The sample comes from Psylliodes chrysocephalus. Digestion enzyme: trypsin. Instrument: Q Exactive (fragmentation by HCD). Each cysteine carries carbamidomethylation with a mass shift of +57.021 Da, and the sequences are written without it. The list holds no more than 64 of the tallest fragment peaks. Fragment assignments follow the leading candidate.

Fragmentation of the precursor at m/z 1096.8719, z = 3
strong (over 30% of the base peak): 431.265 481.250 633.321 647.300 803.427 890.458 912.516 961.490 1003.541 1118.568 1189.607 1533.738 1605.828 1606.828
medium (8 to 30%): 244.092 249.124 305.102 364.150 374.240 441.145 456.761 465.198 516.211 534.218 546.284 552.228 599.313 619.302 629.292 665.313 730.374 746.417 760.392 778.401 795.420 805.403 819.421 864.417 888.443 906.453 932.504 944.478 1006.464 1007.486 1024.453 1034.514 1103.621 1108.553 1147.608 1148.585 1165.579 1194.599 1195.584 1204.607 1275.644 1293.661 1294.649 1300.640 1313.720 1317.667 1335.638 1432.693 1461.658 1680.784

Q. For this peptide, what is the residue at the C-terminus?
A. Lysine, i.e. K.

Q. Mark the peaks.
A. 374.240: y4+, 431.265: y5+ +G, 546.284: y6+ +D, 633.321: y7+ +S, 803.427: y9+ +GI, 890.458: y10+ +S, 1003.541: y11+ +L, 1118.568: y12+ +D, 1189.607: y13+ +A, 1317.667: y14+ +Q, 1432.693: y15+ +N[+0.9840], 1533.738: y16+ +T, 1007.486: y20++, 364.150: b3+ +TDF, 465.198: b4+ +T, 552.228: b5+ +S, 665.313: b6+ +I, 778.401: b7+ +L, 906.453: b8+ +Q, 1034.514: b9+ +Q, 1147.608: b10+ +L, 1204.607: b11+ +G, 1275.644: b12+ +A, 1300.640: y14-NH3+, 534.218: b5-H2O+, 647.300: b6-H2O+, 760.392: b7-H2O+, 888.443: b8-H2O+, 244.092: internal-N[+0.9840]Q, 249.124: internal-FT

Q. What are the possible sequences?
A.
- TDFTSILQQLGATTMFTN[+0.9840]QADLSGISDGGGLK: 95%